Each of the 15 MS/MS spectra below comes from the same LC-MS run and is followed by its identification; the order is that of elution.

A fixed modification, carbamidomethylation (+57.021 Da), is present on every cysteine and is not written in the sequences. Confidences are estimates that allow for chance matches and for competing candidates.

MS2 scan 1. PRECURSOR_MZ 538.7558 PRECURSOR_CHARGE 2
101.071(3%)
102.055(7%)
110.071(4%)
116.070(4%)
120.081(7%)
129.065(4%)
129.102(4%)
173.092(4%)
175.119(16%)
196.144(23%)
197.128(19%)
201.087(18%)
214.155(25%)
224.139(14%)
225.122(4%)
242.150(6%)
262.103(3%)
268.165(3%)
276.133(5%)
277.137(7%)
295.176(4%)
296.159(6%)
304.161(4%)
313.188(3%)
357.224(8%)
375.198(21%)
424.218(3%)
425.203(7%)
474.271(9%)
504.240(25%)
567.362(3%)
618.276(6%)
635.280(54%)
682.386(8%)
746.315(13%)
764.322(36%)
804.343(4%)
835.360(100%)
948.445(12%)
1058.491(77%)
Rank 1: QLAEMEAER
Confidence: firm
Observed mass: 1075.497 Da
Identified fragments:
101.071(3%) = a1
102.055(7%) = Imm-E
110.071(4%) = ?
116.070(4%) = ?
120.081(7%) = ?
129.065(4%) = ?
129.102(4%) = ?
173.092(4%) = AE-CO internal
175.119(16%) = y1
196.144(23%) = ?
197.128(19%) = ?
201.087(18%) = AE internal
214.155(25%) = a2
224.139(14%) = b2-H2O
225.122(4%) = b2-NH3
242.150(6%) = b2
262.103(3%) = ?
268.165(3%) = ?
276.133(5%) = ?
277.137(7%) = ?
295.176(4%) = b3-H2O
296.159(6%) = b3-NH3
304.161(4%) = y2
313.188(3%) = b3
357.224(8%) = ?
375.198(21%) = y3
424.218(3%) = b4-H2O
425.203(7%) = b4-NH3
474.271(9%) = ?
504.240(25%) = y4
567.362(3%) = ?
618.276(6%) = ?
635.280(54%) = y5
682.386(8%) = ?
746.315(13%) = y6-H2O
764.322(36%) = y6
804.343(4%) = ?
835.360(100%) = y7
948.445(12%) = y8
1058.491(77%) = ?

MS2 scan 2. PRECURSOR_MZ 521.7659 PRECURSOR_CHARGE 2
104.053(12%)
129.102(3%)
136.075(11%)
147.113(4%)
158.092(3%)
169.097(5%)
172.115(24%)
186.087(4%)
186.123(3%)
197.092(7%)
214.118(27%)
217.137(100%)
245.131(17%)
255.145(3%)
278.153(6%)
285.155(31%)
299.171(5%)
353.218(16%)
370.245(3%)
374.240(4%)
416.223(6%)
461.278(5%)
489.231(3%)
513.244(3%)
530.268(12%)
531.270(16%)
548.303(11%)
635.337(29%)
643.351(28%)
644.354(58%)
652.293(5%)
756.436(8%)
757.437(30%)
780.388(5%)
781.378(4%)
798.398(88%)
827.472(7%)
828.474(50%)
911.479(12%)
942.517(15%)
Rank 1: MIYSSSNLK
Confidence: firm
Observed mass: 1041.517 Da
Identified fragments:
104.053(12%) = Imm-M
129.102(3%) = y1-H2O
136.075(11%) = Imm-Y
147.113(4%) = y1
158.092(3%) = ?
169.097(5%) = ?
172.115(24%) = ?
186.087(4%) = ?
186.123(3%) = ?
197.092(7%) = ?
214.118(27%) = ?
217.137(100%) = a2
245.131(17%) = b2
255.145(3%) = ?
278.153(6%) = ?
285.155(31%) = ?
299.171(5%) = ?
353.218(16%) = ?
370.245(3%) = ?
374.240(4%) = y3
416.223(6%) = ?
461.278(5%) = ?
489.231(3%) = ?
513.244(3%) = ?
530.268(12%) = ?
531.270(16%) = y5-NH3
548.303(11%) = y5
635.337(29%) = y6
643.351(28%) = ?
644.354(58%) = ?
652.293(5%) = ?
756.436(8%) = ?
757.437(30%) = ?
780.388(5%) = y7-H2O
781.378(4%) = y7-NH3
798.398(88%) = y7
827.472(7%) = ?
828.474(50%) = ?
911.479(12%) = y8
942.517(15%) = ?

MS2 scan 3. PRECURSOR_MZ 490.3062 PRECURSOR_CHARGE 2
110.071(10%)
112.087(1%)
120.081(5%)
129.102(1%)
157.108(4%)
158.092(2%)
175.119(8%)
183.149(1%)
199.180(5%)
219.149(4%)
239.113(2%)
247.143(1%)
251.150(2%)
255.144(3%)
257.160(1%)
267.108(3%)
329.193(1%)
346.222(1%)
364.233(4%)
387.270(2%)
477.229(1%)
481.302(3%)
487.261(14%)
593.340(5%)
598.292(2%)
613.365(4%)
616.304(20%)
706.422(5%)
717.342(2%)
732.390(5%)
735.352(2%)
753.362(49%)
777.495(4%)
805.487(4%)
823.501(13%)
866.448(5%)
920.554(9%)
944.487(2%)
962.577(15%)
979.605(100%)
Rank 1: RPLPELVR
Confidence: good
Observed mass: 978.598 Da
Identified fragments:
110.071(10%) = ?
112.087(1%) = Imm-R-NH3
120.081(5%) = ?
129.102(1%) = ?
157.108(4%) = y1-H2O
158.092(2%) = y1-NH3
175.119(8%) = y1
183.149(1%) = ?
199.180(5%) = ?
219.149(4%) = ?
239.113(2%) = ?
247.143(1%) = ?
251.150(2%) = ?
255.144(3%) = ?
257.160(1%) = y2-NH3
267.108(3%) = ?
329.193(1%) = ?
346.222(1%) = ?
364.233(4%) = ?
387.270(2%) = y3
477.229(1%) = ?
481.302(3%) = p-H2O 2+
487.261(14%) = ?
593.340(5%) = b5
598.292(2%) = ?
613.365(4%) = y5
616.304(20%) = ?
706.422(5%) = b6
717.342(2%) = ?
732.390(5%) = ?
735.352(2%) = ?
753.362(49%) = ?
777.495(4%) = a7
805.487(4%) = b7
823.501(13%) = y7
866.448(5%) = ?
920.554(9%) = ?
944.487(2%) = ?
962.577(15%) = ?
979.605(100%) = p

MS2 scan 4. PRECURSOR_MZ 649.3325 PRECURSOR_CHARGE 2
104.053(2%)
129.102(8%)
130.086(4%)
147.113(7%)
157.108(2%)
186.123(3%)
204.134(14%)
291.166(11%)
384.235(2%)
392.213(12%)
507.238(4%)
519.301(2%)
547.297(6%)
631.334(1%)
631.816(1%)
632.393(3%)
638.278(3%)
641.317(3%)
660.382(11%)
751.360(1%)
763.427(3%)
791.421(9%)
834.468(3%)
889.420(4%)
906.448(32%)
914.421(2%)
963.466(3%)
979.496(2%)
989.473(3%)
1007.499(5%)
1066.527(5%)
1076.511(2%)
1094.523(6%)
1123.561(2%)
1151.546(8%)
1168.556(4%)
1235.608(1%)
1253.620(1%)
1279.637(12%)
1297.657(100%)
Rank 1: RNIYLMDTSGK
Confidence: firm
Observed mass: 1296.650 Da
Identified fragments:
104.053(2%) = Imm-M
129.102(8%) = y1-H2O
130.086(4%) = y1-NH3
147.113(7%) = y1
157.108(2%) = ?
186.123(3%) = y2-H2O
204.134(14%) = y2
291.166(11%) = y3
384.235(2%) = b3
392.213(12%) = y4
507.238(4%) = y5
519.301(2%) = a4
547.297(6%) = b4
631.334(1%) = ?
631.816(1%) = ?
632.393(3%) = ?
638.278(3%) = y6
641.317(3%) = ?
660.382(11%) = b5
751.360(1%) = y7
763.427(3%) = a6
791.421(9%) = b6
834.468(3%) = ?
889.420(4%) = b7-NH3
906.448(32%) = b7
914.421(2%) = y8
963.466(3%) = ?
979.496(2%) = a8
989.473(3%) = ?
1007.499(5%) = b8
1066.527(5%) = a9
1076.511(2%) = b9-H2O
1094.523(6%) = b9
1123.561(2%) = ?
1151.546(8%) = b10
1168.556(4%) = ?
1235.608(1%) = ?
1253.620(1%) = ?
1279.637(12%) = ?
1297.657(100%) = p

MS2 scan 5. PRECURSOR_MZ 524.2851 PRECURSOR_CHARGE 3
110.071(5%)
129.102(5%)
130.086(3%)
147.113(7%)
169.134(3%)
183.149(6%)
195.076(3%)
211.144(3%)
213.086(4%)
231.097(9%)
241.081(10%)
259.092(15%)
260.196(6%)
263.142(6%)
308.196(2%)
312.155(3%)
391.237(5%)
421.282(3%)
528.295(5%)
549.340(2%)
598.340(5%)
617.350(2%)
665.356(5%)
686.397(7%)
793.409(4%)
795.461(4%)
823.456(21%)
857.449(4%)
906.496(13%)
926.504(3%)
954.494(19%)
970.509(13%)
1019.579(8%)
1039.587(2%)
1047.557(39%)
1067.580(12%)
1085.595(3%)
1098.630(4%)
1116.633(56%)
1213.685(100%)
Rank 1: EEVPPILQHHMLK
Confidence: firm
Observed mass: 1569.833 Da
Identified fragments:
110.071(5%) = Imm-H
129.102(5%) = y1-H2O
130.086(3%) = y1-NH3
147.113(7%) = y1
169.134(3%) = ?
183.149(6%) = PI-CO internal
195.076(3%) = ?
211.144(3%) = PI internal
213.086(4%) = ?
231.097(9%) = a2
241.081(10%) = b2-H2O
259.092(15%) = b2
260.196(6%) = y2
263.142(6%) = ?
308.196(2%) = PPI internal
312.155(3%) = ?
391.237(5%) = y3
421.282(3%) = PPIL internal
528.295(5%) = y4
549.340(2%) = PPILQ internal
598.340(5%) = ?
617.350(2%) = ?
665.356(5%) = b6
686.397(7%) = PPILQH internal
793.409(4%) = y6
795.461(4%) = ?
823.456(21%) = ?
857.449(4%) = ?
906.496(13%) = b8
926.504(3%) = ?
954.494(19%) = ?
970.509(13%) = ?
1019.579(8%) = y8
1039.587(2%) = ?
1047.557(39%) = ?
1067.580(12%) = ?
1085.595(3%) = ?
1098.630(4%) = ?
1116.633(56%) = y9
1213.685(100%) = y10

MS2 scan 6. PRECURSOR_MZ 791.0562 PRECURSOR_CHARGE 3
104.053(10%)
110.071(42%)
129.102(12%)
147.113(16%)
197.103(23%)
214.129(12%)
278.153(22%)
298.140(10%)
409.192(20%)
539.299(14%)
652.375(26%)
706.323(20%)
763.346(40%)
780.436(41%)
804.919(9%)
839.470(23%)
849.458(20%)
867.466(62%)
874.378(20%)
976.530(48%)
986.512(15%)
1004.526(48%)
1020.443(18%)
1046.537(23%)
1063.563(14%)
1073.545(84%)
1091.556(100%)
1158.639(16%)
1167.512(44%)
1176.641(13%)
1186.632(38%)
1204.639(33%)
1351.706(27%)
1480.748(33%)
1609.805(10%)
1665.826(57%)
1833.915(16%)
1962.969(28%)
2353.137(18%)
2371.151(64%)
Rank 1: GRPEVIQSHSIFEQGPAEMMK
Confidence: firm
Observed mass: 2370.147 Da
Identified fragments:
104.053(10%) = Imm-M
110.071(42%) = Imm-H
129.102(12%) = y1-H2O
147.113(16%) = y1
197.103(23%) = b2-NH3
214.129(12%) = b2
278.153(22%) = y2
298.140(10%) = PAE internal
409.192(20%) = y3
539.299(14%) = b5
652.375(26%) = b6
706.323(20%) = y6
763.346(40%) = y7
780.436(41%) = b7
804.919(9%) = ?
839.470(23%) = a8
849.458(20%) = b8-H2O
867.466(62%) = b8
874.378(20%) = y8-NH3
976.530(48%) = a9
986.512(15%) = b9-H2O
1004.526(48%) = b9
1020.443(18%) = y9
1046.537(23%) = ?
1063.563(14%) = a10
1073.545(84%) = b10-H2O
1091.556(100%) = b10
1158.639(16%) = ?
1167.512(44%) = y10
1176.641(13%) = a11
1186.632(38%) = b11-H2O
1204.639(33%) = b11
1351.706(27%) = b12
1480.748(33%) = b13
1609.805(10%) = ?
1665.826(57%) = b15
1833.915(16%) = b17
1962.969(28%) = b18
2353.137(18%) = ?
2371.151(64%) = p

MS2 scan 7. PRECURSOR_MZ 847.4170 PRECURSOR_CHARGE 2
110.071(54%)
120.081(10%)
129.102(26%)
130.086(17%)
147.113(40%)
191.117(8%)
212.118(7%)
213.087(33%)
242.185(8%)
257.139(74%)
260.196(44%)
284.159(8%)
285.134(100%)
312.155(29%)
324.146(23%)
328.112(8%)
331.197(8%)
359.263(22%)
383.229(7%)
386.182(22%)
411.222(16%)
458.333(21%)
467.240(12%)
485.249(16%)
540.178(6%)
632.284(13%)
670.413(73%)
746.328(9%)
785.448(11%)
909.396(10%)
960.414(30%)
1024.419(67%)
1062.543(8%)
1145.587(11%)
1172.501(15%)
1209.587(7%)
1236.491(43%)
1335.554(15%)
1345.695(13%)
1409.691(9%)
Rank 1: HFTVM[Oxidation]NYDPDVVLK
Confidence: firm
Observed mass: 1692.819 Da
Identified fragments:
110.071(54%) = Imm-H
120.081(10%) = Imm-F
129.102(26%) = y1-H2O
130.086(17%) = y1-NH3
147.113(40%) = y1
191.117(8%) = ?
212.118(7%) = ?
213.087(33%) = DP internal
242.185(8%) = y2-H2O
257.139(74%) = a2
260.196(44%) = y2
284.159(8%) = ?
285.134(100%) = b2
312.155(29%) = PDV internal
324.146(23%) = ?
328.112(8%) = DPD internal
331.197(8%) = ?
359.263(22%) = y3
383.229(7%) = ?
386.182(22%) = b3
411.222(16%) = PDVV internal
458.333(21%) = y4
467.240(12%) = b4-H2O
485.249(16%) = b4
540.178(6%) = M[Oxidation]NYD internal
632.284(13%) = b5
670.413(73%) = y6
746.328(9%) = b6
785.448(11%) = ?
909.396(10%) = b7
960.414(30%) = b8-CH4SO
1024.419(67%) = b8
1062.543(8%) = y9
1145.587(11%) = y10-CH4SO
1172.501(15%) = b10-CH4SO
1209.587(7%) = y10
1236.491(43%) = b10
1335.554(15%) = b11
1345.695(13%) = y12-CH4SO
1409.691(9%) = y12

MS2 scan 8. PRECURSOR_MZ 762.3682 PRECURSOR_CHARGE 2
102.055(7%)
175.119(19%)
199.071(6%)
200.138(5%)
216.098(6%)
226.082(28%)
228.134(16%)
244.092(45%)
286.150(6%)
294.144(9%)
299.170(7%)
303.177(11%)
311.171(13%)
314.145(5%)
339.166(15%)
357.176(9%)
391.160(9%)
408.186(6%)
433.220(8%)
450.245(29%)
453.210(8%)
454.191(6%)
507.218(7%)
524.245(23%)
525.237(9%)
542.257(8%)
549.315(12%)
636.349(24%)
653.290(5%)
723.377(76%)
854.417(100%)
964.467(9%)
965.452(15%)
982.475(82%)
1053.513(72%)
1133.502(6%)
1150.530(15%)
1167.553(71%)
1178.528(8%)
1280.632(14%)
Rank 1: ENLNAQMSSVFQR
Confidence: firm
Observed mass: 1522.722 Da
Identified fragments:
102.055(7%) = a1
175.119(19%) = y1
199.071(6%) = ?
200.138(5%) = NL-CO internal
216.098(6%) = a2
226.082(28%) = b2-H2O
228.134(16%) = NL internal
244.092(45%) = b2
286.150(6%) = y2-NH3
294.144(9%) = ?
299.170(7%) = LNA internal
303.177(11%) = y2
311.171(13%) = ?
314.145(5%) = NAQ internal
339.166(15%) = b3-H2O
357.176(9%) = b3
391.160(9%) = ?
408.186(6%) = ?
433.220(8%) = y3-NH3
450.245(29%) = y3
453.210(8%) = b4-H2O
454.191(6%) = b4-NH3
507.218(7%) = ?
524.245(23%) = b5-H2O
525.237(9%) = ?
542.257(8%) = b5
549.315(12%) = y4
636.349(24%) = y5
653.290(5%) = b6-NH3
723.377(76%) = y6
854.417(100%) = y7
964.467(9%) = y8-H2O
965.452(15%) = y8-NH3
982.475(82%) = y8
1053.513(72%) = y9
1133.502(6%) = ?
1150.530(15%) = y10-NH3
1167.553(71%) = y10
1178.528(8%) = ?
1280.632(14%) = y11

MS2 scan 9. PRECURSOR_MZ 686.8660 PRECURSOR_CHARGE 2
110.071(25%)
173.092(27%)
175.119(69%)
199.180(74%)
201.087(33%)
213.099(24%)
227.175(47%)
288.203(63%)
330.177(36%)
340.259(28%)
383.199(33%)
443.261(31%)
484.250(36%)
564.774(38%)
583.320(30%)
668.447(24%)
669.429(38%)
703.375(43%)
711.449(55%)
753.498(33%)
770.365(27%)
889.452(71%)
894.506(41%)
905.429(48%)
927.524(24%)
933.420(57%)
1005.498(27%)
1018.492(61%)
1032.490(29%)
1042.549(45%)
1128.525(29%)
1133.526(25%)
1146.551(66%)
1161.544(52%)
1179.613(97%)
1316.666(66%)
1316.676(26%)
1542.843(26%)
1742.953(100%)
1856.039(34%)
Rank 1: LIQEWNSVDLR
Confidence: firm
Observed mass: 1371.717 Da
Identified fragments:
110.071(25%) = ?
173.092(27%) = ?
175.119(69%) = y1
199.180(74%) = a2
201.087(33%) = ?
213.099(24%) = ?
227.175(47%) = b2
288.203(63%) = y2
330.177(36%) = ?
340.259(28%) = ?
383.199(33%) = ?
443.261(31%) = ?
484.250(36%) = ?
564.774(38%) = y9-H2O 2+
583.320(30%) = ?
668.447(24%) = ?
669.429(38%) = ?
703.375(43%) = y6
711.449(55%) = ?
753.498(33%) = ?
770.365(27%) = ?
889.452(71%) = y7
894.506(41%) = ?
905.429(48%) = ?
927.524(24%) = ?
933.420(57%) = ?
1005.498(27%) = ?
1018.492(61%) = y8
1032.490(29%) = ?
1042.549(45%) = ?
1128.525(29%) = ?
1133.526(25%) = ?
1146.551(66%) = y9
1161.544(52%) = ?
1179.613(97%) = ?
1316.666(66%) = ?
1316.676(26%) = ?
1542.843(26%) = ?
1742.953(100%) = ?
1856.039(34%) = ?

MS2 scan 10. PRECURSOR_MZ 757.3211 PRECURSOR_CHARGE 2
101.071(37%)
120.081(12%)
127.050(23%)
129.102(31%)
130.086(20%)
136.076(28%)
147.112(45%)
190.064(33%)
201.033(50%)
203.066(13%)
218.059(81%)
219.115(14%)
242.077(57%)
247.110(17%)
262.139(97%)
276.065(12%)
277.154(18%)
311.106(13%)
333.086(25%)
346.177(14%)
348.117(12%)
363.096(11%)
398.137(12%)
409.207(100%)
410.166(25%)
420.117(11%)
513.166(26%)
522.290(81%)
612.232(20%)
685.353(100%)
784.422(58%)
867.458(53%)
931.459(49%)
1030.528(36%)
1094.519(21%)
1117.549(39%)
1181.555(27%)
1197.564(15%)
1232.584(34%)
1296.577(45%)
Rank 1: GCDSYM[Oxidation]VYLFDK
Confidence: firm
Observed mass: 1512.628 Da
Identified fragments:
101.071(37%) = ?
120.081(12%) = Imm-F
127.050(23%) = ?
129.102(31%) = y1-H2O
130.086(20%) = y1-NH3
136.076(28%) = Imm-Y
147.112(45%) = y1
190.064(33%) = a2
201.033(50%) = ?
203.066(13%) = DS internal
218.059(81%) = b2
219.115(14%) = M[Oxidation]V-CO internal
242.077(57%) = ?
247.110(17%) = M[Oxidation]V internal
262.139(97%) = y2
276.065(12%) = CD internal
277.154(18%) = YL internal
311.106(13%) = YM[Oxidation] internal
333.086(25%) = b3
346.177(14%) = ?
348.117(12%) = ?
363.096(11%) = CDS internal
398.137(12%) = SYM[Oxidation] internal
409.207(100%) = y3
410.166(25%) = ?
420.117(11%) = b4
513.166(26%) = DSYM[Oxidation] internal
522.290(81%) = y4
612.232(20%) = ?
685.353(100%) = y5
784.422(58%) = y6
867.458(53%) = y7-CH4SO
931.459(49%) = y7
1030.528(36%) = ?
1094.519(21%) = y8
1117.549(39%) = y9-CH4SO
1181.555(27%) = y9
1197.564(15%) = ?
1232.584(34%) = y10-CH4SO
1296.577(45%) = y10

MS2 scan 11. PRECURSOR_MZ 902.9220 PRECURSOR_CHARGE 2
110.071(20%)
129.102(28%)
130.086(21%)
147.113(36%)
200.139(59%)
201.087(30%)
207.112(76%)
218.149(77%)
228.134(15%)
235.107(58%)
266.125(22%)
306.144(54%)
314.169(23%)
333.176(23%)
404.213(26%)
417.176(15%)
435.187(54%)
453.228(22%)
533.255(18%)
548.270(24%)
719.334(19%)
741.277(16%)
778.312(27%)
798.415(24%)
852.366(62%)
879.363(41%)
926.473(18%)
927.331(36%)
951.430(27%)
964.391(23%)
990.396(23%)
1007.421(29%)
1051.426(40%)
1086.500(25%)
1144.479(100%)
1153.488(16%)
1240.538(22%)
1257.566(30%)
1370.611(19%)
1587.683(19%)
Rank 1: SFAELLHQCWEADAK
Confidence: firm
Observed mass: 1803.829 Da
Identified fragments:
110.071(20%) = Imm-H
129.102(28%) = y1-H2O
130.086(21%) = y1-NH3
147.113(36%) = y1
200.139(59%) = y2-H2O
201.087(30%) = AE internal
207.112(76%) = a2
218.149(77%) = y2
228.134(15%) = ?
235.107(58%) = b2
266.125(22%) = HQ internal
306.144(54%) = b3
314.169(23%) = AEL internal
333.176(23%) = y3
404.213(26%) = y4
417.176(15%) = b4-H2O
435.187(54%) = b4
453.228(22%) = ?
533.255(18%) = y5
548.270(24%) = b5
719.334(19%) = y6
741.277(16%) = ?
778.312(27%) = ?
798.415(24%) = b7
852.366(62%) = ?
879.363(41%) = y7
926.473(18%) = b8
927.331(36%) = ?
951.430(27%) = ?
964.391(23%) = ?
990.396(23%) = y8-NH3
1007.421(29%) = y8
1051.426(40%) = ?
1086.500(25%) = b9
1144.479(100%) = y9
1153.488(16%) = ?
1240.538(22%) = y10-NH3
1257.566(30%) = y10
1370.611(19%) = ?
1587.683(19%) = b13

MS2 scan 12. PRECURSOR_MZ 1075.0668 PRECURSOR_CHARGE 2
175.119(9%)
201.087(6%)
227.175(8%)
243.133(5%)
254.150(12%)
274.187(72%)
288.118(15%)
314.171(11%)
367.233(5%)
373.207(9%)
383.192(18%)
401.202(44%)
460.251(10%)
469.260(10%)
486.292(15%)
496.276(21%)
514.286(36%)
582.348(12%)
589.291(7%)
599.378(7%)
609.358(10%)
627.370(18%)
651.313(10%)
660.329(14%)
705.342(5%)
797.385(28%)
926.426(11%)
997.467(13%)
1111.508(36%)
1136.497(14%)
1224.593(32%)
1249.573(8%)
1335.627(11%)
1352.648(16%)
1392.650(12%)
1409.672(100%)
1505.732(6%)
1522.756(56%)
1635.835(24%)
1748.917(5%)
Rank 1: LSAELLLGQLNAEHAEADVR
Confidence: firm
Observed mass: 2148.119 Da
Identified fragments:
175.119(9%) = y1
201.087(6%) = AE internal
227.175(8%) = LL internal
243.133(5%) = EL internal
254.150(12%) = b3-H2O
274.187(72%) = y2
288.118(15%) = SAE internal
314.171(11%) = AEL internal
367.233(5%) = ?
373.207(9%) = a4
383.192(18%) = b4-H2O
401.202(44%) = b4
460.251(10%) = y4
469.260(10%) = ?
486.292(15%) = a5
496.276(21%) = b5-H2O
514.286(36%) = b5
582.348(12%) = ?
589.291(7%) = y5
599.378(7%) = a6
609.358(10%) = b6-H2O
627.370(18%) = b6
651.313(10%) = ?
660.329(14%) = y6
705.342(5%) = y13 2+
797.385(28%) = y7
926.426(11%) = y8
997.467(13%) = y9
1111.508(36%) = y10
1136.497(14%) = ?
1224.593(32%) = y11
1249.573(8%) = ?
1335.627(11%) = y12-NH3
1352.648(16%) = y12
1392.650(12%) = y13-NH3
1409.672(100%) = y13
1505.732(6%) = y14-NH3
1522.756(56%) = y14
1635.835(24%) = y15
1748.917(5%) = y16

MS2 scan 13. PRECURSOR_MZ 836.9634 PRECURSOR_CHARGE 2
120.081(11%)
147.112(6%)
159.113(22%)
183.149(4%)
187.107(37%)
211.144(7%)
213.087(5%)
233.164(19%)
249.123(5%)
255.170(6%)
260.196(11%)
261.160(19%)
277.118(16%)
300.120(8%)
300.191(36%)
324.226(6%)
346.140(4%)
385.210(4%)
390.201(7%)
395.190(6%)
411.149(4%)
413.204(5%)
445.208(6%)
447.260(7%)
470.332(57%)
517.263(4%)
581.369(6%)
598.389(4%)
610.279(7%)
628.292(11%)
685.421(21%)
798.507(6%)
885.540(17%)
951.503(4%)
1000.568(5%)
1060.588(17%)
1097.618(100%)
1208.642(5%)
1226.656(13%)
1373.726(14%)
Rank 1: SVIFEPDSISQPIIK
Confidence: firm
Observed mass: 1671.912 Da
Identified fragments:
120.081(11%) = Imm-F
147.112(6%) = y1
159.113(22%) = a2
183.149(4%) = PI-CO internal
187.107(37%) = b2
211.144(7%) = PI internal
213.087(5%) = PD internal
233.164(19%) = IF-CO internal
249.123(5%) = FE-CO internal
255.170(6%) = ?
260.196(11%) = y2
261.160(19%) = IF internal
277.118(16%) = FE internal
300.120(8%) = PDS internal
300.191(36%) = b3
324.226(6%) = PII internal
346.140(4%) = ?
385.210(4%) = ?
390.201(7%) = IFE internal
395.190(6%) = ?
411.149(4%) = ?
413.204(5%) = PDSI internal
445.208(6%) = ?
447.260(7%) = b4
470.332(57%) = y4
517.263(4%) = ?
581.369(6%) = y5-NH3
598.389(4%) = y5
610.279(7%) = ?
628.292(11%) = PDSISQ internal
685.421(21%) = y6
798.507(6%) = y7
885.540(17%) = y8
951.503(4%) = ?
1000.568(5%) = y9
1060.588(17%) = ?
1097.618(100%) = y10
1208.642(5%) = y11-H2O
1226.656(13%) = y11
1373.726(14%) = y12

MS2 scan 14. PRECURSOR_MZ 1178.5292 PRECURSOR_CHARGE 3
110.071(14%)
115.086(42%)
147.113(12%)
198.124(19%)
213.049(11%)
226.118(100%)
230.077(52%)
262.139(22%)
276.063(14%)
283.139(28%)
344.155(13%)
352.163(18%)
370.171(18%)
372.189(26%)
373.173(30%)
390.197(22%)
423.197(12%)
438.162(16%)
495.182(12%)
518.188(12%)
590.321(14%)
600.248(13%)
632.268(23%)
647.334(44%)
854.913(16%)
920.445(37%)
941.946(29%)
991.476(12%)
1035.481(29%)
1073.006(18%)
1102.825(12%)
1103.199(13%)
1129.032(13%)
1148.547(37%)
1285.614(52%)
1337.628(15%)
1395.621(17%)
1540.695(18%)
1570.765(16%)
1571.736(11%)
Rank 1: DNPQGSFDCIQQYVSSHGEVHLDCLGSIQDK
Confidence: good
Observed mass: 3532.566 Da
Identified fragments:
110.071(14%) = Imm-H
115.086(42%) = ?
147.113(12%) = y1
198.124(19%) = PQ-CO internal
213.049(11%) = b2-NH3
226.118(100%) = PQ internal
230.077(52%) = b2
262.139(22%) = y2
276.063(14%) = DC internal
283.139(28%) = PQG internal
344.155(13%) = ?
352.163(18%) = ?
370.171(18%) = PQGS internal
372.189(26%) = y3-H2O
373.173(30%) = y3-NH3
390.197(22%) = y3
423.197(12%) = HGEV internal
438.162(16%) = b4-NH3
495.182(12%) = b5-NH3
518.188(12%) = ?
590.321(14%) = y5
600.248(13%) = ?
632.268(23%) = PQGSFD internal
647.334(44%) = y6
854.913(16%) = ?
920.445(37%) = y8
941.946(29%) = ?
991.476(12%) = ?
1035.481(29%) = y9
1073.006(18%) = ?
1102.825(12%) = ?
1103.199(13%) = ?
1129.032(13%) = ?
1148.547(37%) = y10
1285.614(52%) = y11
1337.628(15%) = ?
1395.621(17%) = ?
1540.695(18%) = ?
1570.765(16%) = y14
1571.736(11%) = ?

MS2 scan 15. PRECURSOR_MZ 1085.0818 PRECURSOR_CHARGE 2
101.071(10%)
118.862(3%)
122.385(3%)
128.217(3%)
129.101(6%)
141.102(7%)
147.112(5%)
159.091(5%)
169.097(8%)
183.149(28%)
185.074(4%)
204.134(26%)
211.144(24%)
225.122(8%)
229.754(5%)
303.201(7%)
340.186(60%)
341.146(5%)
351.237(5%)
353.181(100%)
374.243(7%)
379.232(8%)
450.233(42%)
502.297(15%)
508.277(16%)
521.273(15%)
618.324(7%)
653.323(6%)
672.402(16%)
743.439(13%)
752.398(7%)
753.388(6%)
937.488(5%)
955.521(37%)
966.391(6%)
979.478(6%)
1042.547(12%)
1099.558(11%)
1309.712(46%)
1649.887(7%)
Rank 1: [Gln->pyro-Glu]-QLQPAPLEPLGSPDAGLGAAVGK
Confidence: firm
Observed mass: 2168.149 Da
Identified fragments:
101.071(10%) = Imm-Q
118.862(3%) = ?
122.385(3%) = ?
128.217(3%) = ?
129.101(6%) = y1-H2O
141.102(7%) = PA-CO internal
147.112(5%) = y1
159.091(5%) = ?
169.097(8%) = PA internal
183.149(28%) = PL-CO internal
185.074(4%) = ?
204.134(26%) = y2
211.144(24%) = PL internal
225.122(8%) = b2
229.754(5%) = ?
303.201(7%) = y3
340.186(60%) = PLE internal
341.146(5%) = PDAG internal
351.237(5%) = ?
353.181(100%) = b3
374.243(7%) = y4
379.232(8%) = PAPL internal
450.233(42%) = b4
502.297(15%) = y6
508.277(16%) = PAPLE internal
521.273(15%) = b5
618.324(7%) = b6
653.323(6%) = ?
672.402(16%) = y8
743.439(13%) = y9
752.398(7%) = ?
753.388(6%) = ?
937.488(5%) = ?
955.521(37%) = y11
966.391(6%) = ?
979.478(6%) = ?
1042.547(12%) = y12
1099.558(11%) = ?
1309.712(46%) = y15
1649.887(7%) = ?

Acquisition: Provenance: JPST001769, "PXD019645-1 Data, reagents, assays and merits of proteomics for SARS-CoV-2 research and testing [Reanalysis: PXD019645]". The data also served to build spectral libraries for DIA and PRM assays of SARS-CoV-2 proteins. The proteins had been digested by trypsin. Spectra were acquired on Orbitrap Fusion Lumos.